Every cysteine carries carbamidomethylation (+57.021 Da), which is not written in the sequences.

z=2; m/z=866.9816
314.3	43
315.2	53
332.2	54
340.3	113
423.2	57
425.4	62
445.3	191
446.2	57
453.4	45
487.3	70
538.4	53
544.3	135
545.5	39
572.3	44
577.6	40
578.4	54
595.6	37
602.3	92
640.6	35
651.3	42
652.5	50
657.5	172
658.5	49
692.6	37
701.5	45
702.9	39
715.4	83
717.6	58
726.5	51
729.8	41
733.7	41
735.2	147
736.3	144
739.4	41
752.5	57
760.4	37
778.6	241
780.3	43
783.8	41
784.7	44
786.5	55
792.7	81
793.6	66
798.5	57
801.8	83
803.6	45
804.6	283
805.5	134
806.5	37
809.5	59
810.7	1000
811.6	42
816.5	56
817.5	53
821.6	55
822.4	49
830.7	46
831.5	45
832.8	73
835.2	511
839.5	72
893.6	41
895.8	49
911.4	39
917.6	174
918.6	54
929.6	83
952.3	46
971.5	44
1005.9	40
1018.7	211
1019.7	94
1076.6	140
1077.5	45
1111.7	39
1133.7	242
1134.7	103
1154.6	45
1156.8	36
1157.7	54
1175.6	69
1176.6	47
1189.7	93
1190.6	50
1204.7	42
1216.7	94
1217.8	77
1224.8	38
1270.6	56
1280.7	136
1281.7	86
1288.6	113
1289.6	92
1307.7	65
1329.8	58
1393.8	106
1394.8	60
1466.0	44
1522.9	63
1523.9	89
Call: IPELM(+15.99)DTIFLVLQGK
Probability: 99%
Mods: oxidation on M5 | Elemental formula: C80H133N17O23S | Theoretical neutral mass: 1731.9481 Da | Mass error: +0.3 ppm | Explained intensity: 55% | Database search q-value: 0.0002 | Protein: Fatty acid elongase 1 (ELO1, Q4DUK7) | Location: 133-147 | Taxon: Trypanosoma cruzi | Neutral mass: 1731.949 Da | Order not shown by the fragments: Q13-K15
Interpreted peaks: [(810.7, "y14²⁺"), (804.6, "y7"), (1133.7, "y10"), (1018.7, "y9"), (445.3, "y4"), (917.6, "y8"), (657.5, "y6"), (1076.6, "b9"), (1280.7, "y11"), (544.3, "y5"), (805.5, "y7 13C"), (1288.6, "b11"), (340.3, "b3"), (1393.8, "y12"), (1134.7, "y10 13C"), (1019.7, "y9 13C"), (1189.7, "b10"), (1289.6, "b11 13C"), (1281.7, "y11 13C"), (715.4, "b6"), (929.6, "b8"), (1522.9, "y13"), (425.4, "a4"), (1394.8, "y12 13C"), (446.2, "y4 13C"), (798.5, "b7-H2O"), (816.5, "b7"), (1270.6, "b11-H2O"), (786.5, "y7-H2O"), (332.2, "y3"), (918.6, "y8 13C"), (315.2, "y3-NH3"), (1190.6, "b10 13C"), (658.5, "y6 13C"), (453.4, "b4"), (1077.5, "b9 13C"), (572.3, "a5"), (314.3, "y3-H2O"), (911.4, "b8-H2O"), (545.5, "y5 13C")]

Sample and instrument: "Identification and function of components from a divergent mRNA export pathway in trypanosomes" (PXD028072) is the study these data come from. The sample originates from Trypanosoma cruzi Dm28c. Conditions of this sample: strain: Dm28c; genotype: wild type. The peptides come from proteins digested with trypsin. Measurements were performed with LTQ Orbitrap XL ETD as the instrument. MS2 resolution: low (0.5 m/z tolerance).